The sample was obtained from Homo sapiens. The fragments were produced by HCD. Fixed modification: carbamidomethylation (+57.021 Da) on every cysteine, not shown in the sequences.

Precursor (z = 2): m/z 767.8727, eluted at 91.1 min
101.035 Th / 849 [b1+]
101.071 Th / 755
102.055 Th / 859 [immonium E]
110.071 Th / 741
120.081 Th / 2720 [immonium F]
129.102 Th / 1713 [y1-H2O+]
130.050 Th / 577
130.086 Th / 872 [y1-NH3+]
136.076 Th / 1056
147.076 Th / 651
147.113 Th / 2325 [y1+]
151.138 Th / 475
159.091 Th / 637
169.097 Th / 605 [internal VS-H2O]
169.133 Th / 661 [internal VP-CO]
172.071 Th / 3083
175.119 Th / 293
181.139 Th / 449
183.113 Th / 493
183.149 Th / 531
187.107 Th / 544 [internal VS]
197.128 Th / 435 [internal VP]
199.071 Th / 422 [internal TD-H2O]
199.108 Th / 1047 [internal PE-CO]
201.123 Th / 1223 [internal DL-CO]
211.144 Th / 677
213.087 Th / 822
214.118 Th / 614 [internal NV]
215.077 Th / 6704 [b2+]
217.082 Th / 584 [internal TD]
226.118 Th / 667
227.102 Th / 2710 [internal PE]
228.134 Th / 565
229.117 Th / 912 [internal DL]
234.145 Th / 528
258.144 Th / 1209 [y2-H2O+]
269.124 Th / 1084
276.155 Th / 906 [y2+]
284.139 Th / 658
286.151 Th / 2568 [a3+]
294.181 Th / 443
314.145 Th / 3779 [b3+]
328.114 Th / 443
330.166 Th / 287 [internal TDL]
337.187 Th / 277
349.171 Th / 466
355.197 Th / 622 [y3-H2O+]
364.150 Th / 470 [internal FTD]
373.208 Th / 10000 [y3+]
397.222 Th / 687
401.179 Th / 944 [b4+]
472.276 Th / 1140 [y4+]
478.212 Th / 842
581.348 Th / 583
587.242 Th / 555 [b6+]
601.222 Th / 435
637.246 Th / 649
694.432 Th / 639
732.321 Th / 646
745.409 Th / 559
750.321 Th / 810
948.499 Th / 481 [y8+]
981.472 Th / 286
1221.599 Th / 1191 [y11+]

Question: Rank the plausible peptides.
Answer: [Carbamyl]-GNVSGEFTDLVPEK (prob. 99%)